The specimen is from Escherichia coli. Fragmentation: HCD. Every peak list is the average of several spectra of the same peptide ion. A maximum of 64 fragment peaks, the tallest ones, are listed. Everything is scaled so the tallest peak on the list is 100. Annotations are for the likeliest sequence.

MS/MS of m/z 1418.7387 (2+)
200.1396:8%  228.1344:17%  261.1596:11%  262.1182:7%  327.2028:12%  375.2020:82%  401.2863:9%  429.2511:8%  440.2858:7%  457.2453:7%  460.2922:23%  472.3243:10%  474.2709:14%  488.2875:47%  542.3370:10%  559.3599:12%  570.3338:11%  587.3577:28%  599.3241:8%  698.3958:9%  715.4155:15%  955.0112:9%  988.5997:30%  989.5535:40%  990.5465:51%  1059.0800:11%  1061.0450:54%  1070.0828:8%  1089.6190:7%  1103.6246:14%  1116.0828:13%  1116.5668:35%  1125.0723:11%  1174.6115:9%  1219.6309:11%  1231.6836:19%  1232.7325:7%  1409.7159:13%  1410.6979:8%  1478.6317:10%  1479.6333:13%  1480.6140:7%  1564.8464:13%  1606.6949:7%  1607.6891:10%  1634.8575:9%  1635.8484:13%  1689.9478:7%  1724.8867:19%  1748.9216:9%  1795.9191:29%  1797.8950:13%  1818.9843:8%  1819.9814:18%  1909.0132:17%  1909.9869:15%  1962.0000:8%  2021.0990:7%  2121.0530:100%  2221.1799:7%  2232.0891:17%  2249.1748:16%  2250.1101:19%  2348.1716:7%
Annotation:
401.2863 y(3) +LIR
472.3243 y(4) +A
988.5997 y(8)
1103.6246 y(9) +D
1564.8464 y(13)
1724.8867 y(14) +C[+57.0215]
1795.9191 y(15) +A
1909.0132 y(16) +I
955.0112 y(16)++
2121.0530 y(18) +PD
1061.0450 y(18)++
2250.1101 y(19) +Q[+0.9840]
261.1596 b(2) +LF
375.2020 b(3) +N
488.2875 b(4) +L
587.3577 b(5) +V
2232.0891 y(19)-H2O
1116.5668 y(19)-H2O++
570.3338 b(5)-NH3
698.3958 b(6)-H2O
2348.1716 b(20)-NH3
460.2922 a(4)
559.3599 a(5)
1409.7159 parent-H2O++
200.1396 int NL-CO
228.1344 int NL
262.1182 int FN
327.2028 int NLV
474.2709 int FNLV
1909.9869 y(16) iso1
Proposed peptides: {"LFNLVQ[+0.9840]PDIAC[+57.0215]FGEKDFQQLALIR": "favoured, 80%", "LFN[+0.9840]LVQPDIAC[+57.0215]FGEKDFQQLALIR": "outside chance, 20%"}
The fragments leave the site open.
Protein match: Pantothenate synthetase (panC, P31663)